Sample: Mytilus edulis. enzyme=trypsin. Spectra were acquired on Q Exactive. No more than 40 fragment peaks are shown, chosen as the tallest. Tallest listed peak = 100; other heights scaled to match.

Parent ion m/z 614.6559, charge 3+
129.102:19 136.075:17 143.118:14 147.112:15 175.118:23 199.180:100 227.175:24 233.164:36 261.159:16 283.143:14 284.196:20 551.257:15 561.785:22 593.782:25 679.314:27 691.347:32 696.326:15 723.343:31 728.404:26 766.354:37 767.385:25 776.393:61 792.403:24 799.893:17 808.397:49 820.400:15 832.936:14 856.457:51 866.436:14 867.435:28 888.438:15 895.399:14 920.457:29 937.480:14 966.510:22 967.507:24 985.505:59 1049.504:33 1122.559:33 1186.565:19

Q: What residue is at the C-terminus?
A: The residue is arginine (R).

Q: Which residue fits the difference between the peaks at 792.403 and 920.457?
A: The residue mass of glutamine (Q) is 128.059, which matches the gap of 128.054.

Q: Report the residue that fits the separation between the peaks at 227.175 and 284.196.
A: The residue mass of glycine (G) is 57.021, which matches the gap of 57.021.

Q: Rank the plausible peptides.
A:
1. LLGLTGTHEQIQQM(+15.99)TR: 99%

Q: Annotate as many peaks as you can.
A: y1 175.118, a2 199.180, b2 227.175, b3 284.196, y4 551.257, y9-CH4SO^2+ 561.785, y9^2+ 593.782, y5 679.314, y12-CH4SO^2+ 691.347, y12^2+ 723.343, y6-CH4SO 728.404, y14-CH4SO^2+ 776.393, y6 792.403, y14-NH3^2+ 799.893, y14^2+ 808.397, y7-CH4SO 856.457, y7 920.457, y8-CH4SO 985.505, y8 1049.504, y9-CH4SO 1122.559, y9 1186.565